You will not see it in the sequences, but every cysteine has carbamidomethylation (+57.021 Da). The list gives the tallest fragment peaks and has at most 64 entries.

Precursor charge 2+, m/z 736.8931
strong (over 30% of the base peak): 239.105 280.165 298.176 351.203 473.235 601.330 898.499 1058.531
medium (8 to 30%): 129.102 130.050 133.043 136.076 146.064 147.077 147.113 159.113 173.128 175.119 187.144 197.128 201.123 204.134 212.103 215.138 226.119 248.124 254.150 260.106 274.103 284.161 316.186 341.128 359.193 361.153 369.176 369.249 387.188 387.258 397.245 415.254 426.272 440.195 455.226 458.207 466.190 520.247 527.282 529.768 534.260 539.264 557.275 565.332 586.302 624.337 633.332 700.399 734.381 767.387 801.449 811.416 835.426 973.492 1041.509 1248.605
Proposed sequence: LTTVCPTVKPQTQ
Estimated probability: 0.99
Mods: only the fixed ones | Formula: C63H109N17O21S | Precursor mass error: +0.8 ppm | Backbone bonds with an ion: 10 of 12 | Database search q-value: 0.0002 | From protein: Tyrosine-protein kinase Yes (YES1, P07947) | Location: 251-263 | Organism: Homo sapiens | Measured neutral mass: 1471.772 Da | Termini: one end was not made by the enzyme | Order not shown by the fragments: L1-T2, P10-Q11
Ions assigned: y1 = 147.077 | y2 = 248.124 | y4 = 473.235 | y5 = 601.330 | y6 = 700.399 | y7 = 801.449 | y8 = 898.499 | y9 = 1058.531 | y9²⁺ = 529.768 | b2 = 215.138 | b3 = 316.186 | b4 = 415.254 | y1-NH3 = 130.050 | y4-H2O = 455.226 | y9-NH3 = 1041.509 | b2-H2O = 197.128 | b3-H2O = 298.176 | b4-H2O = 397.245 | b5-H2O = 557.275 | a2 = 187.144 | a4 = 387.258 | int TV-CO = 173.128 | int TV = 201.123 | int PQ = 226.119 | int VC = 260.106 | int TVC = 361.153 | int PTVK = 426.272 | int TVCP = 458.207 | immonium C(cam) = 133.043

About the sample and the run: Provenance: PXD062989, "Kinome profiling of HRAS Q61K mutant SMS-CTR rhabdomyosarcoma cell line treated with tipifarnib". Source organism: Homo sapiens. Experimental condition: strain: SMS-CTR; material: rhabdomyosarcoma cell line; genotype: HRAS Q61K mutant; extract: multiplexed kinase inhibitor bead enrichment. Enzyme: trypsin. Measured on Q Exactive HF (HCD).